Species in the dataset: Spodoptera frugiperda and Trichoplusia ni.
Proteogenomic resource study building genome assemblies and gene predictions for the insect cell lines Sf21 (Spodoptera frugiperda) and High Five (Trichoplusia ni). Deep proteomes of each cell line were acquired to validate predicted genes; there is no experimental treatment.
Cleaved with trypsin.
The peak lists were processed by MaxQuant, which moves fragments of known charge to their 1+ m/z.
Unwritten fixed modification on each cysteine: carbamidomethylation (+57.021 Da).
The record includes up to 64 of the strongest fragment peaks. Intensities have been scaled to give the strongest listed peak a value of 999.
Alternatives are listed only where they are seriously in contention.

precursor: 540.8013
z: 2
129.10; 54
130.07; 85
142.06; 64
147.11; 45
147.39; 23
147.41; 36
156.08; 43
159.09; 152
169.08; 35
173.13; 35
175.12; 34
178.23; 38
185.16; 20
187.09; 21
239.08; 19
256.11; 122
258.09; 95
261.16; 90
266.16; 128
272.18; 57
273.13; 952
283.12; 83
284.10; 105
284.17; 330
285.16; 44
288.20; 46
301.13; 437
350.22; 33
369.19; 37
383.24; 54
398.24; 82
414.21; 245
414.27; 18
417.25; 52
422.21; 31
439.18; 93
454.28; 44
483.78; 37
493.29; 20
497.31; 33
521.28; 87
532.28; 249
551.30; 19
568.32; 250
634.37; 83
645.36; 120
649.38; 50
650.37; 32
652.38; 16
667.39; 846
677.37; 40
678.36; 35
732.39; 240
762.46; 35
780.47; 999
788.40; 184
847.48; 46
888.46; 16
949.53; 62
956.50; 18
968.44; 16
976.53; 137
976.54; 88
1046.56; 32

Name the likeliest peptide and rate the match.
NWIVNAVHK
How sure: 99%
Could also be: none close

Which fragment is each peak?
147.11 = y1, 284.17 = y2, 383.24 = y3, 454.28 = y4, 568.32 = y5, 667.39 = y6, 780.47 = y7, 483.78 = y8^2+, 301.13 = b2, 414.21 = b3, 129.10 = y1-18, 266.16 = y2-18, 650.37 = y6-17, 949.53 = y8-17, 283.12 = b2-18, 284.10 = b2-17, 273.13 = a2, 285.16 = VNA internal, 398.24 = IVNA internal, 422.21 = NAVH internal, 159.09 = imm(W)

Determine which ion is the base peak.
mz=780.47; ion=y7; description=the last 7 residues (IVNAVHK), charge 1+

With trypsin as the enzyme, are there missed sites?
None.

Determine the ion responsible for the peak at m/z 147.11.
The ion at m/z 147.11 is y1, corresponding to the last residue (K), charge 1+.